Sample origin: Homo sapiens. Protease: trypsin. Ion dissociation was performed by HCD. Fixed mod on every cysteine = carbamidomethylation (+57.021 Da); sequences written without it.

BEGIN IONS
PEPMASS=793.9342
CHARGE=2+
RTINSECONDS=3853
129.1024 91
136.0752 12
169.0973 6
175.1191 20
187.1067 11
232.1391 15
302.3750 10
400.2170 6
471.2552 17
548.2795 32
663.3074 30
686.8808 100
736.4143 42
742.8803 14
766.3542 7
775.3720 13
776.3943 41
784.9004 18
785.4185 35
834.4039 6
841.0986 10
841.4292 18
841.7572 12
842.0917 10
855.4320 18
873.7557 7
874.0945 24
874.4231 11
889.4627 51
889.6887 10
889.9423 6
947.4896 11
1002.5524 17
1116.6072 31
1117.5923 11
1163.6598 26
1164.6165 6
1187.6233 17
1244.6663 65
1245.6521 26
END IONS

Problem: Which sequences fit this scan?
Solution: {"DVKGANLLIDSTGQR": "high, 90%"}

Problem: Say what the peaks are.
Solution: 175.12 -> y1; 187.11 -> a2; 400.22 -> b4; 471.26 -> b5; 548.28 -> y5; 663.31 -> y6; 686.88 -> y13(2+); 736.41 -> y14(2+); 776.39 -> y7; 785.42 -> prec-NH3(2+); 889.46 -> y8; 1002.55 -> y9; 1116.61 -> y10; 1187.62 -> y11; 1244.67 -> y12

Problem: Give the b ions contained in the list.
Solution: b4 and b5.

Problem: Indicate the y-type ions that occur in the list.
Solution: y1, y5, y6, y7, y8, y9, y10, y11, y12, y13 and y14.

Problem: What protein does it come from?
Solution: Mitogen-activated protein kinase kinase kinase 1 (MAP3K1, Q13233), residues 1369 to 1383.

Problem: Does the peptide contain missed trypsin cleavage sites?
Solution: It contains 1, located after K3.